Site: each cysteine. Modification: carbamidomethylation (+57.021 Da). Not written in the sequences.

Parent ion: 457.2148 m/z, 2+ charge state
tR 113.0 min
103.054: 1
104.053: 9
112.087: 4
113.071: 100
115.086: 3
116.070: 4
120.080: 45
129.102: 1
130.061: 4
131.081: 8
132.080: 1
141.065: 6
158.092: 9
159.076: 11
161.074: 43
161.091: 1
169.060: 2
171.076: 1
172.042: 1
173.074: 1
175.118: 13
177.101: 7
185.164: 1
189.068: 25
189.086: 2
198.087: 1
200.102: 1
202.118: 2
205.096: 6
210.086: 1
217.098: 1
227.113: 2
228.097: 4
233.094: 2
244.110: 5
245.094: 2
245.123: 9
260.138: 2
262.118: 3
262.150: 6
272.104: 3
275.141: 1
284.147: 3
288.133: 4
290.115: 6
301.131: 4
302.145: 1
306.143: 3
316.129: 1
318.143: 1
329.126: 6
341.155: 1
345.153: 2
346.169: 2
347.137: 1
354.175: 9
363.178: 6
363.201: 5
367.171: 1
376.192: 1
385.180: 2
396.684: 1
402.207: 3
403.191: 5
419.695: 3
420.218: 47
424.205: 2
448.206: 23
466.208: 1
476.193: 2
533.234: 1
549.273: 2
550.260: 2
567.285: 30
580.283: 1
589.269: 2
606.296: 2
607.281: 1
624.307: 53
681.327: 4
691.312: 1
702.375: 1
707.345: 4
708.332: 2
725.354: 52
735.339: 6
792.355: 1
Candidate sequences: {"GMTGFGTSR": "99%"}
Monoisotopic mass: 912.4124 Da; Error: +2.9 ppm; Intensity explained: 73%; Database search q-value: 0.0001; Protein: BMA-UNC-87, isoform b (Bma-unc-87, A0A5S6PJF5); Location: 209-217; Organism: Brugia malayi; Residues the ladder does not order: G1-M2, G6-T7
Fragment annotation: 175.118 = y1 +R, 262.150 = y2 +S, 420.218 = y4 +GT, 567.285 = y5 +F, 284.147 = y5^2, 624.307 = y6 +G, 725.354 = y7 +T, 363.178 = y7^2, 189.068 = b2 +GM, 290.115 = b3 +T, 347.137 = b4 +G, 158.092 = y1-NH3, 245.123 = y2-NH3, 346.169 = y3-NH3, 402.207 = y4-H2O, 403.191 = y4-NH3, 549.273 = y5-H2O, 550.260 = y5-NH3, 275.141 = y5-H2O^2, 606.296 = y6-H2O, 607.281 = y6-NH3, 707.345 = y7-H2O, 708.332 = y7-NH3, 354.175 = y7-H2O^2, 419.695 = y8-H2O^2, 272.104 = b3-H2O, 329.126 = b4-H2O, 476.193 = b5-H2O, 161.074 = a2, 262.118 = a3, 448.206 = precursor-H2O^2, 131.081 = int. TG-CO, 141.065 = int. TG-H2O, 159.076 = int. TG, 161.091 = int. TS-CO, 171.076 = int. TS-H2O, 177.101 = int. GF-CO, 189.086 = int. TS, 205.096 = int. GF, 233.094 = int. MT, 288.133 = int. TGF-H2O, 306.143 = int. TGF, 104.053 = immonium M, 112.087 = immonium R-NH3, 120.080 = immonium F

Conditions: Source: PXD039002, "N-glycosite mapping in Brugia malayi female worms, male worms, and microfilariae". The biological material was derived from Brugia malayi. Experimental condition: material: whole worms; time: adult male; treatment: PNGase F deglycosylation in 18O water; extract: total tryptic peptides (no enrichment). Peptides were generated by digestion with trypsin. Source instrument: Q Exactive.